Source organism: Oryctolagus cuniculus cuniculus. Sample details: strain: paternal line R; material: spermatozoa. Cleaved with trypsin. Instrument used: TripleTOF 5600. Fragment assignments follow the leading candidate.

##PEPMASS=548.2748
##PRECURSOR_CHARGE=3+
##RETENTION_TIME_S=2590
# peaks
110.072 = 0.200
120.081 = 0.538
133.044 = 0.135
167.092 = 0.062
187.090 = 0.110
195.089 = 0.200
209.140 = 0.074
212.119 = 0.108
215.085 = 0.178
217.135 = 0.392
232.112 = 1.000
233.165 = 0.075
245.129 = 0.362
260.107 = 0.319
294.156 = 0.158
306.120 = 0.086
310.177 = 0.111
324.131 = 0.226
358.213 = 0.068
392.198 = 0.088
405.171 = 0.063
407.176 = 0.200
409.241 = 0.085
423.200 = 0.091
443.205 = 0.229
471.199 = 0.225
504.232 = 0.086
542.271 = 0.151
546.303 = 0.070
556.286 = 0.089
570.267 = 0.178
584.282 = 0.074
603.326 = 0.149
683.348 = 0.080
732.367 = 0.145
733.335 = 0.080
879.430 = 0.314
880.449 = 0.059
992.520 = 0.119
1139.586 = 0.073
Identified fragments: 310.18 = y(2), 409.24 = y(3), 546.30 = y(4), 603.33 = y(5), 732.37 = y(6), 879.43 = y(7), 992.52 = y(8), 1139.59 = y(9), 260.11 = b(2), 407.18 = b(3), 504.23 = b(4), 683.35 = y(11)-H2O++, 133.04 = a(1), 232.11 = a(2), 542.27 = prec-H2O+++, 167.09 = internal GH-CO, 195.09 = internal GH, 217.14 = internal FP-CO, 245.13 = internal FP, 294.16 = internal GHV, 306.12 = internal EGH-H2O, 324.13 = internal EGH, 358.21 = internal PFI, 392.20 = internal FPF, 423.20 = internal EGHV, 471.20 = internal FEGH, 110.07 = imm H, 120.08 = imm F
ID: C(cam)VFPFIFEGHVYK
Confidence in the match: 0.99
Lower-ranked matches: -
Molecular formula: C81H111N17O18S
Monoisotopic mass: 1641.8014 Da
Species: Oryctolagus cuniculus
Observed mass: 1641.803 Da
Stretches of unproven order: C1-V2, Y12-K13